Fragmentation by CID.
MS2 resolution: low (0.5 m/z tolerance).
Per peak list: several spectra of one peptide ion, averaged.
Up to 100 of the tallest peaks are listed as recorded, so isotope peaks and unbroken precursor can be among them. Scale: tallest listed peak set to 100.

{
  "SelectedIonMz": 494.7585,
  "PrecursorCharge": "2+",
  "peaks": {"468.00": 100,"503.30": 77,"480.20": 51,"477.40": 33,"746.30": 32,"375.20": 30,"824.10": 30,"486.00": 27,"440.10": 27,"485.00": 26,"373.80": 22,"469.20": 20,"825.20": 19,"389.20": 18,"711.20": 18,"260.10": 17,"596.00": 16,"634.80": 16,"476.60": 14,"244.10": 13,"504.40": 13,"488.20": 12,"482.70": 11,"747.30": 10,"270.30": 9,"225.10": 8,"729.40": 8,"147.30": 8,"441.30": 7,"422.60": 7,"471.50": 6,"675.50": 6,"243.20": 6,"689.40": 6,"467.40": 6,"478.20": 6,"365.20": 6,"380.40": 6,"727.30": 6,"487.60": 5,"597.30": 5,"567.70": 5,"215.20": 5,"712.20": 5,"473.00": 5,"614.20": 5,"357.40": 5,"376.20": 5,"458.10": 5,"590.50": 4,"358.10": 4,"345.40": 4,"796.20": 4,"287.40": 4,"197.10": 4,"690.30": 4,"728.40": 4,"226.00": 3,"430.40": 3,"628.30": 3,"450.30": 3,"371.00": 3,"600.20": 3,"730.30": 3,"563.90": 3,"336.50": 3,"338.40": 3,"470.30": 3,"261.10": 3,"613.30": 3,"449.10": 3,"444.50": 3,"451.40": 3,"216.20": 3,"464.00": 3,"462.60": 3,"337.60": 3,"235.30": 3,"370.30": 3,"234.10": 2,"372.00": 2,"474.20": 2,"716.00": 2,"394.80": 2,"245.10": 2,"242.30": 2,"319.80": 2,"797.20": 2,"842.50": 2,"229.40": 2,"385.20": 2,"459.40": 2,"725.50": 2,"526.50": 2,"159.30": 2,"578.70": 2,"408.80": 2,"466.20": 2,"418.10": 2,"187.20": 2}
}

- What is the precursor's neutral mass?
  987.502 Da, where the mass equals 2 times (m/z − 1.00728).

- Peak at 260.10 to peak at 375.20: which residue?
  With a residue mass of 115.03, aspartate (D) matches the gap of 115.10.

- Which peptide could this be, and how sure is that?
  ELGWQDIK
Assignment confidence: high, 99%
Lower-ranked matches: -

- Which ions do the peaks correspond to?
  260.10: y2 | 375.20: y3 | 503.30: y4 | 746.30: y6 | 373.80: y6++ | 614.20: b5 | 358.10: y3-NH3 | 225.10: b2-H2O | 711.20: b6-H2O | 376.20: y3 isotope | 504.40: y4 isotope | 747.30: y6 isotope

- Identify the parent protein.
  Uroporphyrinogen-III synthase (hemD, P09126), residues 224 to 231.

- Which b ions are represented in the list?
  b5.

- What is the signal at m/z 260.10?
  That's y2 at m/z 260.10, in other words the last 2 residues (IK), charge 1+.